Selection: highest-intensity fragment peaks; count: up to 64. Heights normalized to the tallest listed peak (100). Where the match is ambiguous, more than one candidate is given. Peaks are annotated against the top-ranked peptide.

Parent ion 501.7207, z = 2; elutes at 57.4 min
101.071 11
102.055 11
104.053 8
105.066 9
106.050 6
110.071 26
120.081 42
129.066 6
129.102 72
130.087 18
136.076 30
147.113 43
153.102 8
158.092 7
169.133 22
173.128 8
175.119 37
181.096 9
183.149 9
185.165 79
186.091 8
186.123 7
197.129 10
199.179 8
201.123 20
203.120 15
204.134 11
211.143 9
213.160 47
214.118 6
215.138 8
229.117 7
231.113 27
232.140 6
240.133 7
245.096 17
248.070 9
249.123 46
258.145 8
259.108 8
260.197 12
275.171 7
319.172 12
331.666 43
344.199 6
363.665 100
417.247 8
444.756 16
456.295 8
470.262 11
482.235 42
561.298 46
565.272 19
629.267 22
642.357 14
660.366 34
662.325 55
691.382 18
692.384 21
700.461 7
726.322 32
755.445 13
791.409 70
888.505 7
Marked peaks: 363.67 y6(2+); 662.33 y6-CH4SO; 249.12 a2; 331.67 y6-CH4SO(2+); 120.08 Imm-F; 482.24 y4; 175.12 y1; 726.32 y6; 136.08 Imm-Y; 629.27 y5; 565.27 y5-CH4SO; 319.17 y3; 102.06 a1; 104.05 Imm-M; 259.11 b2-H2O; 158.09 y1-NH3; 232.14 y2
Assignment: EFPM[+15.9949]YSGR (prob. 99%)
Modified residues: oxidation on M4
Formula: C44H63N11O14S
Precursor mass error: -0.8 ppm
Matched intensity: 38%
Cleavages seen: 6 of 7
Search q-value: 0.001
Source protein: All-trans-retinol 13,14-reductase (Retsat, Q64FW2)
Residues: 165-172
Order not fixed by the main ion series: E1-F2
Another precursor seems to contribute: VIMVGSGGVGK, 2+, precursor 502.28. Ions: 147.11 y1; 204.13 y2; 213.16 b2; 344.20 b3; 417.25 y5; 561.30 y7; 660.37 y8; 791.41 y9

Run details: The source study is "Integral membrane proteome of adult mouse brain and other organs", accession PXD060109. Sample species: Mus musculus. Sample details: genotype: wild type; material: intestine; extract: integral membrane fraction (carbonate-extracted); time: adult. The protease used was trypsin.